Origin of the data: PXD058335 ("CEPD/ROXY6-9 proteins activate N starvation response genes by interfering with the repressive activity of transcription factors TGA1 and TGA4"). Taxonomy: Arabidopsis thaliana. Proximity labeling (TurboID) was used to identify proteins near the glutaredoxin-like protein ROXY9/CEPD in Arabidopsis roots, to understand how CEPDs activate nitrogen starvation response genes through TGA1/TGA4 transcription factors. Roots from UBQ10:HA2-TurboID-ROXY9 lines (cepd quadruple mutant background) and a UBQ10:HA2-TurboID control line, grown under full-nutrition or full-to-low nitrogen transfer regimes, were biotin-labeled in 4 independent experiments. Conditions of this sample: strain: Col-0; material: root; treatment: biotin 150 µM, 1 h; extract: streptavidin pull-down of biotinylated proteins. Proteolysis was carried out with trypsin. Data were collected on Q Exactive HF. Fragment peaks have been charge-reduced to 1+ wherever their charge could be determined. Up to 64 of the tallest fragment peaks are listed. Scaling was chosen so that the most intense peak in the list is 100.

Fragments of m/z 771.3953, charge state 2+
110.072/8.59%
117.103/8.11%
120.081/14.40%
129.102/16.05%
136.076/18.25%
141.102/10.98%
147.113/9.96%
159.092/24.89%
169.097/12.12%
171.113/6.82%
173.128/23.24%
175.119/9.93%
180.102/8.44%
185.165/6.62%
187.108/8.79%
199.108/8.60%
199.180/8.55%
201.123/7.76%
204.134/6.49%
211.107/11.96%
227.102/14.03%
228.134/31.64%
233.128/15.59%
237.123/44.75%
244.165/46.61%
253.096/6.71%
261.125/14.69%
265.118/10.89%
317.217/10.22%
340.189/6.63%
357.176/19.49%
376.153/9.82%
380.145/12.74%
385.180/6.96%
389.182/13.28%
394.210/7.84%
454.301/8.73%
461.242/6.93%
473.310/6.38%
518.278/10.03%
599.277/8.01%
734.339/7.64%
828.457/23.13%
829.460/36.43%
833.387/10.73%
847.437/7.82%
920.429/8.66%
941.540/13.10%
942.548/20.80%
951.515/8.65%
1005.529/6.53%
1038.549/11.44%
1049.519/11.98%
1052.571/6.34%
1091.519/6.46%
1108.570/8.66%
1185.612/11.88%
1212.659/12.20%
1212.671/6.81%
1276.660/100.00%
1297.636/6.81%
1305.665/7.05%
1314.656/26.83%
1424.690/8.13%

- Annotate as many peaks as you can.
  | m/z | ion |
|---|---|
| 147.113 | y1 +K |
| 204.134 | y2 +G |
| 317.217 | y3 +L |
| 473.310 | y5 +GV |
| 951.515 | y9 |
| 1038.549 | y10 +S |
| 1185.612 | y11 +F |
| 1314.656 | y12 +E |
| 228.134 | b2 +VQ |
| 357.176 | b3 +E |
| 129.102 | y1-H2O |
| 187.108 | y2-NH3 |
| 1297.636 | y12-NH3 |
| 1424.690 | y13-H2O |
| 211.107 | b2-NH3 |
| 120.081 | F immonium |

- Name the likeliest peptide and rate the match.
  VQEFSTTFEGVLGK
ID confidence: 99%
Runners-up: none